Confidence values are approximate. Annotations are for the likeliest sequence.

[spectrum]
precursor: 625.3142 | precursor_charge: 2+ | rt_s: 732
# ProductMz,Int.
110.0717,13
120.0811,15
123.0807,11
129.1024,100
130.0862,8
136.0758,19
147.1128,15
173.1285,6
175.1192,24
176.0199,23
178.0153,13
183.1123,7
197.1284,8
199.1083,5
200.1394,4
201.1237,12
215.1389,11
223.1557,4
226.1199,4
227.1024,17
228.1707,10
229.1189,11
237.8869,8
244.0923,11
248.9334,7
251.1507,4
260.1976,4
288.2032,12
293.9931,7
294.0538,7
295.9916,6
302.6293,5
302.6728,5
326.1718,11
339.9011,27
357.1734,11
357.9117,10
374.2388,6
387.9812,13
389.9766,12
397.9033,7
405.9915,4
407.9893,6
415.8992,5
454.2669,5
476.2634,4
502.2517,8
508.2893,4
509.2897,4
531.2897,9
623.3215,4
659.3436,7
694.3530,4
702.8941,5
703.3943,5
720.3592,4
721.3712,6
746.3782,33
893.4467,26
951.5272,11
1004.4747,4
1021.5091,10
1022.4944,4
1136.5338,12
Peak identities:
y1 +R	175.1192
y2 +I	288.2032
y4 +NE	531.2897
y5 +Q	659.3436
y6 +S	746.3782
y7 +F	893.4467
y8 +Q	1021.5091
y9 +D	1136.5338
b2 +ID	229.1189
b3 +Q	357.1734
y8-NH3	1004.4747
y8-H2O 2+	502.2517
a2	201.1237
immonium F	120.0811
Shortlist:
  IDQFSQNEIR | 0.99
Mods: none; Molecular formula: C53H84N16O19; Calculated mass: 1248.6099 Da; Matched intensity: 28%; Protein match: Ubiquitin carboxyl-terminal hydrolase (LOC100821010, I1HXY5)

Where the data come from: Sample origin: Brachypodium distachyon. Sample details: material: leaf; health: healthy; extract: co-immunoprecipitation eluate, in-gel trypsin digest. The digesting enzyme was trypsin. Fragmentation: HCD; instrument: Q Exactive HF.